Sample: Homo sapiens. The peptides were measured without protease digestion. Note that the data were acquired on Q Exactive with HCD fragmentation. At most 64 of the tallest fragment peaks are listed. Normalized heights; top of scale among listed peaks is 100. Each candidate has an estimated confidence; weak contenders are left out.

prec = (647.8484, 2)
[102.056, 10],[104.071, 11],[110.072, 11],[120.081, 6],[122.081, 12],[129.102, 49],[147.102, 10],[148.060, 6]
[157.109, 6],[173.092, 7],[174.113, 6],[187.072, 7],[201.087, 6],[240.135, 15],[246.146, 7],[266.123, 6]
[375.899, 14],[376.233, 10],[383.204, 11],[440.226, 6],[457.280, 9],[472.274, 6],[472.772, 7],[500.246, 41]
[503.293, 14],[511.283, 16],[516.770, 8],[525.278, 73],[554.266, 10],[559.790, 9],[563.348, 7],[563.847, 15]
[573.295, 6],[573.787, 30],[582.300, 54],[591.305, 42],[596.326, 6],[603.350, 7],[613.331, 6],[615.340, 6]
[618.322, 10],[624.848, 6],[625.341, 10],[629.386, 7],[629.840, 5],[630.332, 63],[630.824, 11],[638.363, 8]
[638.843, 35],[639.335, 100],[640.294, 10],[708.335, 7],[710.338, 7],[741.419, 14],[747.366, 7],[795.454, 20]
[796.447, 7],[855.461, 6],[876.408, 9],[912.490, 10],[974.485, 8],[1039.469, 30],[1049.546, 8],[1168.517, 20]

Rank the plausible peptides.
REVDLKNGHNL
Est. probability: 99%

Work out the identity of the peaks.
102.056 -> Imm-E | 110.072 -> Imm-H | 246.146 -> y2 | 383.204 -> y3 | 440.226 -> y4 | 500.246 -> b4 | 516.770 -> b9-NH3^2 | 525.278 -> b9^2 | 554.266 -> y5 | 573.295 -> b10-H2O^2 | 573.787 -> b10-NH3^2 | 582.300 -> b10^2 | 613.331 -> b5 | 638.843 -> precursor-H2O^2 | 639.335 -> precursor-NH3^2 | 741.419 -> b6 | 795.454 -> y7 | 855.461 -> b7 | 912.490 -> b8 | 1049.546 -> b9
Probably mixed in: KEYEEDGARSI, 2+, precursor 648.81. Ions: 503.293 -> y5 | 618.322 -> y6 | 747.366 -> y7 | 876.408 -> y8 | 1039.469 -> y9 | 1168.517 -> y10